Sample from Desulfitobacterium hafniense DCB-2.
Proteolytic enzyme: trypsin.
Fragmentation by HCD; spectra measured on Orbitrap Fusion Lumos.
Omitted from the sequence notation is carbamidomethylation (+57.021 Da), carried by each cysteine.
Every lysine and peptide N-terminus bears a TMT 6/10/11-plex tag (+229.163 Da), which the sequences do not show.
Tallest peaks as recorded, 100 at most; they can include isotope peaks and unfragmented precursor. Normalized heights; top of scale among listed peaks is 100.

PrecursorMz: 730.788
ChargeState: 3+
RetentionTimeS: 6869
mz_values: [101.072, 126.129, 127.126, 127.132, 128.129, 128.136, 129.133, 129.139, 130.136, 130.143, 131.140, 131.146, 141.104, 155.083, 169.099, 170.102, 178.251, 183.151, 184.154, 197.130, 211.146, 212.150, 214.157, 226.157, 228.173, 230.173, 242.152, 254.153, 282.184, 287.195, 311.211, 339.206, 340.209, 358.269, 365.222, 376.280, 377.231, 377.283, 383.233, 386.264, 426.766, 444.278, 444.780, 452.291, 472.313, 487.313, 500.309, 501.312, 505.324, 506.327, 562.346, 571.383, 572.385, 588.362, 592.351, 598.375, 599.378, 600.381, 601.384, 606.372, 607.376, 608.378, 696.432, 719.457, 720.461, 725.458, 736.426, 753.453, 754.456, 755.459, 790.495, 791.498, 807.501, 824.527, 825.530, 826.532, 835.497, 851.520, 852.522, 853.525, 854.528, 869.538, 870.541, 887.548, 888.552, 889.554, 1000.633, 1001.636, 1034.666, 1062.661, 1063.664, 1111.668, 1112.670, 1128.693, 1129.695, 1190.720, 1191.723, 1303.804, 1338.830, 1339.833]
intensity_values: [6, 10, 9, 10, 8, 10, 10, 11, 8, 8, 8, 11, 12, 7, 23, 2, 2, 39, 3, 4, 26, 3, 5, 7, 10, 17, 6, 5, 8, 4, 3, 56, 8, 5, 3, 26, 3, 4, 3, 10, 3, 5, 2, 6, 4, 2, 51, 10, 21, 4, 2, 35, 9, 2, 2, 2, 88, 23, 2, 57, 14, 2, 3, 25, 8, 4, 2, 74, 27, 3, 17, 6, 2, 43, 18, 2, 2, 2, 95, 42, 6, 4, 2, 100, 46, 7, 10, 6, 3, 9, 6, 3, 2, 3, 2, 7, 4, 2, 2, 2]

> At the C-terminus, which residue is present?
The residue is lysine (K).

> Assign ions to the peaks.
101.072 [imm(Q)] | 126.129 [tag reporter] | 127.126 [tag reporter] | 127.132 [tag reporter] | 128.129 [tag reporter] | 128.136 [tag reporter] | 129.133 [tag reporter] | 129.139 [tag reporter] | 130.136 [tag reporter] | 130.143 [tag reporter] | 131.140 [tag reporter] | 131.146 [tag reporter] | 141.104 [int PA-CO] | 155.083 [int PG] | 169.099 [int PA] | 170.102 [int PA iso1] | 183.151 [int PI-CO] | 184.154 [int PI-CO iso1] | 197.130 [int VP] | 211.146 [int PI] | 212.150 [int PI iso1] | 214.157 [int IQ-CO] | 230.173 [intact tag] | 242.152 [int IQ] | 254.153 [int VPG] | 282.184 [int LPA] | 287.195 [b1] | 339.206 [int PIQ] | 340.209 [int PIQ iso1] | 358.269 [a2] | 376.280 [y1] | 377.283 [y1 iso1] | 383.233 [int PAIT] | 386.264 [b2] | 444.278 [y6++] | 444.780 [y6++ iso1] | 452.291 [int PIQL] | 472.313 [a3] | 487.313 [y2-H2O] | 500.309 [b3] | 501.312 [b3 iso1] | 505.324 [y2] | 506.327 [y2 iso1] | 571.383 [a4] | 572.385 [a4 iso1] | 588.362 [y3-H2O] | 592.351 [int PGVPIQ] | 599.378 [b4] | 600.381 [b4 iso1] | 601.384 [b4 iso2] | 606.372 [y3] | 607.376 [y3 iso1] | 608.378 [y3 iso2] | 696.432 [b5] | 719.457 [y4] | 720.461 [y4 iso1] | 725.458 [a6] | 736.426 [b6-NH3] | 753.453 [b6] | 754.456 [b6 iso1] | 755.459 [b6 iso2] | 790.495 [y5] | 791.498 [y5 iso1] | 824.527 [a7] | 825.530 [a7 iso1] | 826.532 [a7 iso2] | 835.497 [b7-NH3] | 852.522 [b7] | 853.525 [b7 iso1] | 854.528 [b7 iso2] | 869.538 [y6-H2O] | 870.541 [y6-H2O iso1] | 887.548 [y6] | 888.552 [y6 iso1] | 889.554 [y6 iso2] | 1000.633 [y7] | 1001.636 [y7 iso1] | 1034.666 [a9] | 1062.661 [b9] | 1063.664 [b9 iso1] | 1111.668 [y8-NH3] | 1112.670 [y8-NH3 iso1] | 1128.693 [y8] | 1129.695 [y8 iso1] | 1190.720 [b10] | 1191.723 [b10 iso1] | 1303.804 [b11] | 1338.830 [y10] | 1339.833 [y10 iso1]

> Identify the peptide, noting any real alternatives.
GVNVPGVPIQLPAITEK
Conf.: 0.99

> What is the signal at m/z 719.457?
m/z 719.457 is labelled y4, which refers to the last 4 residues (ITEK), charge 1+.

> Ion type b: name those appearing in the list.
b1, b2, b3, b4, b5, b6, b7, b9, b10 and b11.